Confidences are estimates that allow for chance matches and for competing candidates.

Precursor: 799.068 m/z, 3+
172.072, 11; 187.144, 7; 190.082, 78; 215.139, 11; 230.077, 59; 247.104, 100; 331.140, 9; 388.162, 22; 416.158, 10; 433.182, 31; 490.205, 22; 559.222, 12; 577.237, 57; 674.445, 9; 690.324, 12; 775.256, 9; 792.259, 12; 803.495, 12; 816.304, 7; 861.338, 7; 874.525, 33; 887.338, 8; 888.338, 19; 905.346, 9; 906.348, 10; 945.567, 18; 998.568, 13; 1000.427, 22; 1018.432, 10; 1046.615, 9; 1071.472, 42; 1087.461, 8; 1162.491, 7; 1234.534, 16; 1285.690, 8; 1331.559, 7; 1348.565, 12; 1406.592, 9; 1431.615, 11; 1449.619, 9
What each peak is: 187.144 (y3^2), 674.445 (y6), 803.495 (y7), 874.525 (y8), 945.567 (y9), 1046.615 (y10), 1000.427 (b9), 1071.472 (b10), 1234.534 (b11), 1348.565 (b12), 1449.619 (b13), 1331.559 (b12-NH3), 1431.615 (b13-H2O)
Proposed sequence: FGSAEHIEEAYNTAAESITLLK at M+1 - 90%
Modified residues: none; Chemical formula: C106H164N26O37; Monoisotopic mass: 2393.1751 Da; Share of listed intensity explained: 27%; Protein: beta-glucosidase (SAMN05444388_101370, A0A1M5GE14); Location: 392-413; Species: Flavobacterium johnsoniae; Observed mass: 2394.182 Da (M+1 peak); Stretches of unproven order: F1-E9, S17-T19, L20-K22

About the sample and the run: The sample comes from Flavobacterium johnsoniae. Protease used: trypsin. Acquisition was done on Q Exactive Plus. Peaks come from MaxQuant's processed lists, in which most multiply charged fragments are given as 1+.